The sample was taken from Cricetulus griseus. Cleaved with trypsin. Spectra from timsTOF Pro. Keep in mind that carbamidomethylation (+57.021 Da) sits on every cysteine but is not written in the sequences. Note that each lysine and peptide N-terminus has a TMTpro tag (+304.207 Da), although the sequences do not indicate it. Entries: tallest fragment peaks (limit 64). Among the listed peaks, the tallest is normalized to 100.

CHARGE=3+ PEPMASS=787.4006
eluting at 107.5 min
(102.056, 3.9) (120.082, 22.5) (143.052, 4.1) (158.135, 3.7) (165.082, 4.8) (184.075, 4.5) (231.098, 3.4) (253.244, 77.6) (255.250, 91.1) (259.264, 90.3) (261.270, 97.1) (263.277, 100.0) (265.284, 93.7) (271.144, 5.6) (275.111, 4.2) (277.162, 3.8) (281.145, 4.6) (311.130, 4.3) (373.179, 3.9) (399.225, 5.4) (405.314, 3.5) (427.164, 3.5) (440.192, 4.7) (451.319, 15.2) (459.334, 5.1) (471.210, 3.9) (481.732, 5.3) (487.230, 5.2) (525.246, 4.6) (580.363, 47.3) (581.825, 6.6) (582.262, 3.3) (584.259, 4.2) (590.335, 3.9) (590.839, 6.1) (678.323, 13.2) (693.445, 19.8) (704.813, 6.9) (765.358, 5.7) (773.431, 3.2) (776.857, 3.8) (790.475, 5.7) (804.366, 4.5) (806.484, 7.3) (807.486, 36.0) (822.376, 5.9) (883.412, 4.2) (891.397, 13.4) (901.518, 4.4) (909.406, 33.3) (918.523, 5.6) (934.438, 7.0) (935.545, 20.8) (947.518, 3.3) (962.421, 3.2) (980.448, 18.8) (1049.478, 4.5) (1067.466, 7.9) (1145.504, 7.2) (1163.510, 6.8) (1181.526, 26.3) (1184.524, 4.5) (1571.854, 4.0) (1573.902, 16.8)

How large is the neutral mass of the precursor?
2359.180 Da, which is the difference m/z − 1.00728 multiplied by 3.

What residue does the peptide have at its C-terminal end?
Lysine, written K.

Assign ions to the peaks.
580.363 is y2; 807.486 is y4; 909.406 is b6; 1181.526 is b9; 120.082 is imm F; 935.545 is y5; 693.445 is y3; 980.448 is b7; 451.319 is y1; 891.397 is b6-H2O; 678.323 is b3; 1067.466 is b8; 1163.510 is b9-H2O; 581.825 is y7-NH3^2+; 822.376 is b5; 765.358 is b4; 918.523 is y5-NH3; 487.230 is int NPFQ; 804.366 is b5-H2O; 1049.478 is b8-H2O; 102.056 is imm E; 590.335 is y7^2+

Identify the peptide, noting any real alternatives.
{"DEESGSASNPFQNLEK": "99%"}

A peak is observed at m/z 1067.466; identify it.
The peak at m/z 1067.466 is assigned to b8, which represents the first 8 residues (DEESGSAS), charge 1+.

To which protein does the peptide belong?
Coatomer subunit gamma (A0A8C2MVK5), residues 9 to 24.